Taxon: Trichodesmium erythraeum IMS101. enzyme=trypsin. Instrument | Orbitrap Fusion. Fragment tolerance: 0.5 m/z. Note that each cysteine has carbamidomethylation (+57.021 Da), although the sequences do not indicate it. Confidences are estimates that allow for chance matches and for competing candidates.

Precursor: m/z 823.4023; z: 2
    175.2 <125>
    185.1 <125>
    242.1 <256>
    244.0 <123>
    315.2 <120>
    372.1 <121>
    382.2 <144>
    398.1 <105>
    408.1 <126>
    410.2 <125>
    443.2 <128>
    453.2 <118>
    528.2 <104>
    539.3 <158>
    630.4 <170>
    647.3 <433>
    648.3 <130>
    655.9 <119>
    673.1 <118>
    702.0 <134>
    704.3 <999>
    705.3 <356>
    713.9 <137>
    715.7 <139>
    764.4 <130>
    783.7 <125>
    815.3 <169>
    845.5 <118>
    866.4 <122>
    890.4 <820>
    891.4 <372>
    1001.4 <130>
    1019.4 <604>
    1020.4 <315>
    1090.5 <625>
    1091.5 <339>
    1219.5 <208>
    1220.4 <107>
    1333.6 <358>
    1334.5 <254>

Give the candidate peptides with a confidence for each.
1. LAGANEAEWGPEFVR - 99%

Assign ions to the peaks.
mz,ion
175.2,y1+
647.3,y5+
704.3,y6+
890.4,y7+
1019.4,y8+
1090.5,y9+
1219.5,y10+
1333.6,y11+
185.1,b2+
242.1,b3+
1001.4,y8-H2O+
410.2,b5-NH3+
539.3,b6-NH3+
528.2,a6+
815.3,precursor-NH3++
648.3,y5+ iso1
705.3,y6+ iso1
891.4,y7+ iso1
1020.4,y8+ iso1
1091.5,y9+ iso1
1220.4,y10+ iso1
1334.5,y11+ iso1

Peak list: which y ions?
y1, y5, y6, y7, y8, y9, y10 and y11.

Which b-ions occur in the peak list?
b2 and b3.